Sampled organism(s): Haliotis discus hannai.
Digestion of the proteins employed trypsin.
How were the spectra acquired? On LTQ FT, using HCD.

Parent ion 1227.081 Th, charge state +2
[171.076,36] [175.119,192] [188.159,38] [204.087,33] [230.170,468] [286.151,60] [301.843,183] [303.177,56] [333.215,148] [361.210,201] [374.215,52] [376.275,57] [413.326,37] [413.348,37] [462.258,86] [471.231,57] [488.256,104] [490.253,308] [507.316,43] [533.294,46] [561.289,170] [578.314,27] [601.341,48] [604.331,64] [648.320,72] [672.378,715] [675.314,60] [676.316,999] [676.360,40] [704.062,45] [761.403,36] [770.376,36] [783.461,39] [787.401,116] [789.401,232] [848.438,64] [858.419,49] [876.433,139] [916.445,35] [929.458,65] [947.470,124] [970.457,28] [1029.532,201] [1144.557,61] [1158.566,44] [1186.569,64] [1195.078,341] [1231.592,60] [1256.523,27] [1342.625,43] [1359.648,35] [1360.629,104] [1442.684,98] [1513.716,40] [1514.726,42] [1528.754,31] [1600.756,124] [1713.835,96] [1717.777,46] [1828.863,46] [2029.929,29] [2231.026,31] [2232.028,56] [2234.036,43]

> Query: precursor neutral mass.
With 1.00728 as the proton mass, (m/z − 1.00728) × 2 = 2452.147 Da.

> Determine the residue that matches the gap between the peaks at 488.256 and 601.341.
Gap 113.085: leucine or isoleucine (L/I), residue mass 113.084.

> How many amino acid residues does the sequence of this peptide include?
20 residues in total.

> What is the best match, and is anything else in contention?
[+229.1629]-MEADISAM[+15.9949]QSDLEDAINAQR
Match probability: 99%

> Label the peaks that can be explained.
y1	175.119
y2	303.177
y3	374.215
y4	488.256
y5	601.341
y6	672.378
y7	787.401
y8	916.445
y9	1029.532
y10	1144.557
y11	1231.592
y12	1359.648
b1	361.210
b2	490.253
b3	561.289
b4	676.316
b5	789.401
b6	876.433
b7	947.470
y2-NH3	286.151
y4-NH3	471.231
y7-NH3	770.376
y12-NH3	1342.625
y13-CH4SO	1442.684
y14-CH4SO	1513.716
y15-CH4SO	1600.756
y16-CH4SO	1713.835
y17-CH4SO	1828.863
b6-H2O	858.419
b7-H2O	929.458
b9-CH4SO	1158.566
b11-CH4SO	1360.629
b14-CH4SO	1717.777
a1	333.215
a2	462.258
a3	533.294
a4	648.320
a5	761.403
a6	848.438
precursor-CH4SO++	1195.078
intact tag	230.170
y14-CH4SO iso1	1514.726

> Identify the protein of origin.
Paramyosin (A0A286QYA2), residues 653 to 672.